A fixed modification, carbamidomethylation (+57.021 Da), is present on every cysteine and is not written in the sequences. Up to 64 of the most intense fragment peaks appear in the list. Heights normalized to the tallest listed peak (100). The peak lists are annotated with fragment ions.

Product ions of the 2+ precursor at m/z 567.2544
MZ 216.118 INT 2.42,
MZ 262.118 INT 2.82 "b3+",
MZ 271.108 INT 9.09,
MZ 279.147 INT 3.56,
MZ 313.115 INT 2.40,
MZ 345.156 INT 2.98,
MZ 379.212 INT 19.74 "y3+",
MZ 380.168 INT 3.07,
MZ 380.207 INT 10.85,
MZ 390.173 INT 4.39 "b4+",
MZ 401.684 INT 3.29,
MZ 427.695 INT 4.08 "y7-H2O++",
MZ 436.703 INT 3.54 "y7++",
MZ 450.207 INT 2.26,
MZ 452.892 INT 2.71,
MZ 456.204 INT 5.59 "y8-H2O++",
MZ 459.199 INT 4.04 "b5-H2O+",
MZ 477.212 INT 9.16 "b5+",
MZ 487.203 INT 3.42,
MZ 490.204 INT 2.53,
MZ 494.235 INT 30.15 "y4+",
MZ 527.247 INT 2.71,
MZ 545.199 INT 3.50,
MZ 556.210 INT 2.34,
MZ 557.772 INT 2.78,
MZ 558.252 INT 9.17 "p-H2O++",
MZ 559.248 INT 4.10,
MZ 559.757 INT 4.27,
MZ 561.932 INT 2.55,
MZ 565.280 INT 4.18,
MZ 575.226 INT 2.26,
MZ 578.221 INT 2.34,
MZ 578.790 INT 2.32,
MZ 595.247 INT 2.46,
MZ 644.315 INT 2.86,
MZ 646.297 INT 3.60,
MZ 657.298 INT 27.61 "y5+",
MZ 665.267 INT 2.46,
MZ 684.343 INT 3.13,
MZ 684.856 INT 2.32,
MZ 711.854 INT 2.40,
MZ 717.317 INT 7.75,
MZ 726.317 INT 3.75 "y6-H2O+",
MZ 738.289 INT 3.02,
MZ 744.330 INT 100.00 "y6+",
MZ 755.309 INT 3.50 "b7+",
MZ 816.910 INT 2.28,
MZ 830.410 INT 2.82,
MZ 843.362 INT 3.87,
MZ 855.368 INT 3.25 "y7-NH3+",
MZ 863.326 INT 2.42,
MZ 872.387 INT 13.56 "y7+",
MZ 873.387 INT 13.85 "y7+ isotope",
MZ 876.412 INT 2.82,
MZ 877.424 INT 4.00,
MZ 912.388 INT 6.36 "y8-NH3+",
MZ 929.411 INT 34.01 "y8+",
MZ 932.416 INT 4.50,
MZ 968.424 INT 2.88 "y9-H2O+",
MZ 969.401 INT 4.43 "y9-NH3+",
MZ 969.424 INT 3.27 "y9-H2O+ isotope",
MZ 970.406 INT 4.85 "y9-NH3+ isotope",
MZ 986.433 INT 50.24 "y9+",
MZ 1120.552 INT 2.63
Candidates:
* FGGQSYDFGR (99%)
Precursor error: +0.4 ppm
Intensity explained: 73%
Cleavages seen: 7 of 9
Cleavage: one end was not made by the enzyme
Stretches of unproven order: F8-R10

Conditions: The specimen is from Adineta vaga. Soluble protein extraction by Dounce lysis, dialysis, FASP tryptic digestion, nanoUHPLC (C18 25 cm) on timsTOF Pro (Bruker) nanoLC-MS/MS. Sample conditions: material: whole animal soluble protein extract. Proteolytic enzyme: trypsin. For these measurements the instrument was timsTOF Pro.